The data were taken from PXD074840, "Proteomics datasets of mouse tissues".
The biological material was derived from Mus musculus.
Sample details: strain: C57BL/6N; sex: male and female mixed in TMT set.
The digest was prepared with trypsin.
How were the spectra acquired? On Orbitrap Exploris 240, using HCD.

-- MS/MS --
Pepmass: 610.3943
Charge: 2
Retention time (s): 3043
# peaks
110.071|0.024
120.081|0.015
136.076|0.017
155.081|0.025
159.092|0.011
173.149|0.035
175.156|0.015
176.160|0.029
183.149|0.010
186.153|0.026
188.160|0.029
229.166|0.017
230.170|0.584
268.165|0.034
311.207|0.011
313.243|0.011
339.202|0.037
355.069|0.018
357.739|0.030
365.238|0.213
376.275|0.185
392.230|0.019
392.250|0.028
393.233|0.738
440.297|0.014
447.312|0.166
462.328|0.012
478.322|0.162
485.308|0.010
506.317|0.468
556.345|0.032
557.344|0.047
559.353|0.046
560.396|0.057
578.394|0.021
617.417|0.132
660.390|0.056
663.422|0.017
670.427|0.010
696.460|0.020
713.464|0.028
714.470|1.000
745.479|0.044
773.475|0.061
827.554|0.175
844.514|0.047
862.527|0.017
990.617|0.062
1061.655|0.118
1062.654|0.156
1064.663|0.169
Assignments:
mz,ion
376.275,y1
447.312,y2
560.396,y3
617.417,y4
714.470,y5
357.739,y5^2
827.554,y6
393.233,b1
506.317,b2
660.390,b4
773.475,b5
844.514,b6
365.238,a1
478.322,a2
745.479,a5
155.081,internal PG
268.165,internal LPG
339.202,internal PGLA
136.076,Y immonium
230.170,whole tag
Candidates: {"[TMT6plex]-YLPGLAK[TMT6plex]": "99%"}
Modifications: a TMT 6/10/11-plex tag on the N-terminus and a TMT 6/10/11-plex tag on K7; Molecular formula: C53[13C]8H100N10[15N]2O13; Monoisotopic mass: 1218.7742 Da; Precursor error: -0.1 ppm; Bonds covered: 6 of 6; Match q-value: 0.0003; Protein: Glutaryl-CoA dehydrogenase, mitochondrial (Gcdh, Q60759); Protein positions: 164-170; Taxon: Mus musculus; Order not shown by the fragments: none